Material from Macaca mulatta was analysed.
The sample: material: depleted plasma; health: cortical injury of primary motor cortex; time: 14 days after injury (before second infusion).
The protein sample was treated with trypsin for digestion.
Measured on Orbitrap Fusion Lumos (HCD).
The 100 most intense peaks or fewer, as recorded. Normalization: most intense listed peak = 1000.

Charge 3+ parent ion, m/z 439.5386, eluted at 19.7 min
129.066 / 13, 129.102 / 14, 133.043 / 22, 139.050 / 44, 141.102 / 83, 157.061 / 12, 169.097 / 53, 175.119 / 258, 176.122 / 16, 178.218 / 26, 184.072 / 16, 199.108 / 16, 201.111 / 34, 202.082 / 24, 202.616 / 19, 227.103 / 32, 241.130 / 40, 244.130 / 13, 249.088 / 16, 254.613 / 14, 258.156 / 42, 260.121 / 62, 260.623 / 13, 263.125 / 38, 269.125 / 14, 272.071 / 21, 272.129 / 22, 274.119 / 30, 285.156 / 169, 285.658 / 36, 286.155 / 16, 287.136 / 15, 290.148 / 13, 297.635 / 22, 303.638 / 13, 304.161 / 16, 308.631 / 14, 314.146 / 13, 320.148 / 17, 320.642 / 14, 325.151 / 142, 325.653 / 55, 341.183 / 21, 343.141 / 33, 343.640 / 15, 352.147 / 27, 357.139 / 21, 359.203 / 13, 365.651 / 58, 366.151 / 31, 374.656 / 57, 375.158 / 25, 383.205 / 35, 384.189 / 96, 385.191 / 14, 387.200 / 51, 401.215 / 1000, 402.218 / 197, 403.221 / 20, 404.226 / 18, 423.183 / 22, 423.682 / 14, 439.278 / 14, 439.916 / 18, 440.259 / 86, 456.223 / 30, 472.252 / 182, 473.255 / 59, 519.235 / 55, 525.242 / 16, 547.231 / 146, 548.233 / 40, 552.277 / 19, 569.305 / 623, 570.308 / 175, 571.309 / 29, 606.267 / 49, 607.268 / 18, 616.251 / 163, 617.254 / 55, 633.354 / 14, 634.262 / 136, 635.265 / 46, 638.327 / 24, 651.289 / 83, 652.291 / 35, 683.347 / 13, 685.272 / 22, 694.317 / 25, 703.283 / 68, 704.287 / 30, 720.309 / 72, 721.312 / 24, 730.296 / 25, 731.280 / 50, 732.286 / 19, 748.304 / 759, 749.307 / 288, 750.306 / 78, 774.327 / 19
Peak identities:
175.119	y1+
304.161	y2+
401.215	y3+
201.111	y3++
472.252	y4+
569.305	y5+
285.156	y5++
683.347	y6+
258.156	b2+
387.200	b3+
547.231	b4+
274.119	b4++
634.262	b5+
748.304	b6+
374.656	b6++
423.183	b7++
286.155	y2-H2O+
287.136	y2-NH3+
383.205	y3-H2O+
384.189	y3-NH3+
552.277	y5-NH3+
241.130	b2-NH3+
616.251	b5-H2O+
308.631	b5-H2O++
730.296	b6-H2O+
731.280	b6-NH3+
365.651	b6-H2O++
359.203	a3+
519.235	a4+
606.267	a5+
720.309	a6+
141.102	internal PA-CO
169.097	internal PA
184.072	internal SN-H2O
199.108	internal PE-CO
202.082	internal SN
227.103	internal PE
133.043	immonium C(cam)
176.122	y1+ iso1
285.658	y5++ iso1
366.151	b6-H2O++ iso1
375.158	b6++ iso1
385.191	y3-NH3+ iso1
402.218	y3+ iso1
403.221	y3+ iso2
423.682	b7++ iso1
473.255	y4+ iso1
548.233	b4+ iso1
570.308	y5+ iso1
571.309	y5+ iso2
607.268	a5+ iso1
617.254	b5-H2O+ iso1
635.265	b5+ iso1
721.312	a6+ iso1
732.286	b6-NH3+ iso1
749.307	b6+ iso1
750.306	b6+ iso2
Sequences that fit:
- TREC[Carbamidomethyl]SNPAPER, almost certain
Mods: carbamidomethylation on C4
Calculated mass: 1315.5939 Da
Error: +0.1 ppm
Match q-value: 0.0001
Residues whose order the peaks leave open: T1-R2